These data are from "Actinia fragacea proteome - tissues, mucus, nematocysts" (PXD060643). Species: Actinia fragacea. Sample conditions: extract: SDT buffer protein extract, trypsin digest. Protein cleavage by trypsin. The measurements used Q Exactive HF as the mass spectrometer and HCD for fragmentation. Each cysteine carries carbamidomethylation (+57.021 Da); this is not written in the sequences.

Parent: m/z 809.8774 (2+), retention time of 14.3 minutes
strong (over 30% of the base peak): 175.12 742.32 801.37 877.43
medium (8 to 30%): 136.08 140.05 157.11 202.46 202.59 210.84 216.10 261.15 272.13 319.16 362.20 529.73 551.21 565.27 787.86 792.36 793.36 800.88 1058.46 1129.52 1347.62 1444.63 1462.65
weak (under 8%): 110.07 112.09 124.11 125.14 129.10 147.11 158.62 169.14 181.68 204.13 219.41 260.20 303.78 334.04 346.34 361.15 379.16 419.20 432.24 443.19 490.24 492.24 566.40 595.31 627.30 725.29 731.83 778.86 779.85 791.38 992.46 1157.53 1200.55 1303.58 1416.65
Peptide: RDFAHDTTNVGTER
Reliability: confident
Runners-up: none in contention
PTMs: none
Molecular formula: C66H103N23O25
Monoisotopic mass: 1617.7495 Da
Mass error: -5.7 ppm
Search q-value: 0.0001
Order taken from the database: T7-N9, G11-E13
Assignments: 175.12 y1, 877.43 y8, 992.46 y9, 1129.52 y10, 565.27 y10^2, 1200.55 y11, 1347.62 y12, 1462.65 y13, 731.83 y13^2, 272.13 b2, 419.20 b3, 490.24 b4, 627.30 b5, 742.32 b6, 1058.46 b9, 529.73 b9^2, 1157.53 b10, 1444.63 b13, 157.11 y1-H2O, 725.29 b6-NH3, 800.88 p-H2O^2, 801.37 p-NH3^2, 216.10 int(TN), 110.07 imm H, 112.09 imm R-NH3